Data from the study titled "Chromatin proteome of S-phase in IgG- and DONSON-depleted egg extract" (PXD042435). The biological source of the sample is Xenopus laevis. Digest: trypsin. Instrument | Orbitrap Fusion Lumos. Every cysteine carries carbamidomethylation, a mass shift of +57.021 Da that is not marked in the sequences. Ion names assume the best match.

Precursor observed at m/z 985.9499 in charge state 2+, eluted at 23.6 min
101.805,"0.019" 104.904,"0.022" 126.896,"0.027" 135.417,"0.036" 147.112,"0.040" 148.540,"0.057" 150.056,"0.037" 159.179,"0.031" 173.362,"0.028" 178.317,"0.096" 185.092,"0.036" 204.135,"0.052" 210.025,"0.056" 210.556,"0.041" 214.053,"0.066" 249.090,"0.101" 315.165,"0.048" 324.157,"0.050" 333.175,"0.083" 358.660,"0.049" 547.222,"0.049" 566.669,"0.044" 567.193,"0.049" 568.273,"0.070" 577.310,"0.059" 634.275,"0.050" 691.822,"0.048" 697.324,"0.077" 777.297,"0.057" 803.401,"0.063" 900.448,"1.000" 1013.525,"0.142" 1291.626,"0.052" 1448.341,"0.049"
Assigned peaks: y1 (147.112), y2 (204.135), y3 (333.175), y5 (577.310), y7 (803.401), y8 (900.448), y9 (1013.525), y11 (1291.626), b2 (249.090), b5 (567.193), y3-H2O (315.165), b2-CH4SO (185.092), b7-H2O (777.297), PPE internal (324.157), PPEMIE internal (697.324)
Best match: TM[Oxidation]CGTLDYLPPEMIEGK (confidence 0.99)
Calculated monoisotopic mass: 1969.8835 Da | Intensity explained: 69% | Backbone bonds with an ion: 10 of 16 | Residues whose order the peaks leave open: T1-M2, C3-T5, D7-Y8, P11-E12, M13-I14